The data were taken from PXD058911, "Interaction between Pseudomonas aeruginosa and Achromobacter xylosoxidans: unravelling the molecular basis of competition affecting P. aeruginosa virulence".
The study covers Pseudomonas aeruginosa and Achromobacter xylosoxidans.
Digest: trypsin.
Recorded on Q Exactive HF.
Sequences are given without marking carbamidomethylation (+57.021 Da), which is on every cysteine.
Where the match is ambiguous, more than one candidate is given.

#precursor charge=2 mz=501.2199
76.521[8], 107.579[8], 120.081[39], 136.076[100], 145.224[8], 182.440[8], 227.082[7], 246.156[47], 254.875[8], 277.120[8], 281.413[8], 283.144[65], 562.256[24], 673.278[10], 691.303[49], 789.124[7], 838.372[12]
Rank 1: YFENSDAR
Confidence in the match: 99%
Lower-ranked matches: -
Elemental formula: C43H60N12O16
Calculated monoisotopic mass: 1000.4250 Da
Precursor mass error: +0.2 ppm
Intensity explained: 85%
Cleavages seen: 4 of 7
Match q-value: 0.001
Neutral mass: 1000.425 Da
Order not fixed by the main ion series: N4-D6, A7-R8
Fragment annotation: 120.081: imm(F), 136.076: imm(Y), 246.156: y2, 277.120: int. FE, 283.144: a2, 562.256: y5, 673.278: y6-H2O, 691.303: y6, 838.372: y7